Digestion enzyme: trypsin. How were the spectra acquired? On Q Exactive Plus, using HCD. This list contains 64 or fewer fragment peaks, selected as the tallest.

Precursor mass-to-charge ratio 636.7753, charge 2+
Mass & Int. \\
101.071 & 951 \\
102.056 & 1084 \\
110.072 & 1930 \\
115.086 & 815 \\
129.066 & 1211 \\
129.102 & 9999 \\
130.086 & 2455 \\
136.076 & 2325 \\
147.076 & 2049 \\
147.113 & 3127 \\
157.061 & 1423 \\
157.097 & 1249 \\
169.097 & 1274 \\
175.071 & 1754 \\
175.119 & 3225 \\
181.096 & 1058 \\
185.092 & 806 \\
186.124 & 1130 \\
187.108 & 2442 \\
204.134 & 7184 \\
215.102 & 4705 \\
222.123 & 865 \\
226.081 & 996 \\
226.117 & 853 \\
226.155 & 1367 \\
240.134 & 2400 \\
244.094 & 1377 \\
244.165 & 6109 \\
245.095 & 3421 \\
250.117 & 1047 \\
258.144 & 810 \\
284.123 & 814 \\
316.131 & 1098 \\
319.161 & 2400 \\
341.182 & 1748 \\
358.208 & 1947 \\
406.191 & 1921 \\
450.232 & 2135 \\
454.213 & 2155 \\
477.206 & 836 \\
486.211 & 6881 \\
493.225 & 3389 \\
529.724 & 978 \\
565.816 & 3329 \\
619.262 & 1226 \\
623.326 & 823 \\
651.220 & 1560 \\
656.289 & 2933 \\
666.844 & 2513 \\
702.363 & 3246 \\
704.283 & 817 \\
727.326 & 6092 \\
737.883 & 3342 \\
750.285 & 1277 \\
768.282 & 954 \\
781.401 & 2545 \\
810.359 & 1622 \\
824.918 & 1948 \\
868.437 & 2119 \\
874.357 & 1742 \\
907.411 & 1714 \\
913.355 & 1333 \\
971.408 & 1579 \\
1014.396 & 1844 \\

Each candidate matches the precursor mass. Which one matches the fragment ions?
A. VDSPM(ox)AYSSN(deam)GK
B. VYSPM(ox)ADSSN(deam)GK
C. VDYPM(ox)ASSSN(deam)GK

The answer is A, VDSPM(ox)AYSSN(deam)GK.

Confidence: 99%
Peak identities: 147.113 -> y(1), 204.134 -> y(2), 319.161 -> y(3), 406.191 -> y(4), 493.225 -> y(5), 656.289 -> y(6), 727.326 -> y(7), 874.357 -> y(8), 971.408 -> y(9), 486.211 -> y(9)(2+), 529.724 -> y(10)(2+), 215.102 -> b(2), 129.102 -> y(1)-H2O, 130.086 -> y(1)-NH3, 186.124 -> y(2)-H2O, 810.359 -> y(8)-CH4SO, 907.411 -> y(9)-CH4SO, 454.213 -> y(9)-CH4SO(2+), 477.206 -> y(9)-H2O(2+), 284.123 -> b(3)-H2O, 187.108 -> a(2), 316.131 -> int. PM(ox)A, 136.076 -> imm(Y)